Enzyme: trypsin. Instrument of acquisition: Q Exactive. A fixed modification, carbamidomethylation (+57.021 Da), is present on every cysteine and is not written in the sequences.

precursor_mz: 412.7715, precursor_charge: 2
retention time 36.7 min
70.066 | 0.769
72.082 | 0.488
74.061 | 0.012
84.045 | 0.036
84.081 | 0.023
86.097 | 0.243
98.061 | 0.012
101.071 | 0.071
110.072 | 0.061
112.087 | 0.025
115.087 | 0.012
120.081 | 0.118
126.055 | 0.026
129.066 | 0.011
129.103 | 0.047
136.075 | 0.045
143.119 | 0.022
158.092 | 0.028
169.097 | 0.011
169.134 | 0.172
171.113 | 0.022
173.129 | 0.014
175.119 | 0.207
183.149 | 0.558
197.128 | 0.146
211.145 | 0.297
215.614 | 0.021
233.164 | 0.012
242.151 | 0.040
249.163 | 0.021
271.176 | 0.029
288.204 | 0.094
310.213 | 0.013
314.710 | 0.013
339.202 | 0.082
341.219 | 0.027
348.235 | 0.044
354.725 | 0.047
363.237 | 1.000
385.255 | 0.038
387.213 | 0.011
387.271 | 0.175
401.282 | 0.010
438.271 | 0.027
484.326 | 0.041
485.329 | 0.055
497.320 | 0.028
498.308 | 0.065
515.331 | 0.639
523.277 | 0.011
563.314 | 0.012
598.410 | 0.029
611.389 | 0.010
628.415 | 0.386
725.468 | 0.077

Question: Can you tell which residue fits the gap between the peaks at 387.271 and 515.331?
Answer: A gap of 128.060 fits glutamine (Q), residue mass 128.059.

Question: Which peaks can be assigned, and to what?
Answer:
m/z 175.12: y1
m/z 288.20: y2
m/z 387.27: y3
m/z 515.33: y4
m/z 628.42: y5
m/z 314.71: y5(2+)
m/z 725.47: y6
m/z 363.24: y6(2+)
m/z 197.13: b2
m/z 310.21: b3
m/z 438.27: b4
m/z 158.09: y1-17
m/z 271.18: y2-17
m/z 497.32: y4-18
m/z 498.31: y4-17
m/z 611.39: y5-17
m/z 354.73: y6-17(2+)
m/z 169.13: a2
m/z 183.15: internal PL-28
m/z 211.15: internal PL
m/z 242.15: internal LQ
m/z 339.20: internal PLQ
m/z 341.22: internal LQV
m/z 70.07: imm(P)
m/z 72.08: imm(V)
m/z 84.05: imm(Q-17)
m/z 86.10: imm(L/I)
m/z 101.07: imm(Q)
m/z 112.09: imm(R-17)

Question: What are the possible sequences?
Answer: VPLQVLR - 99%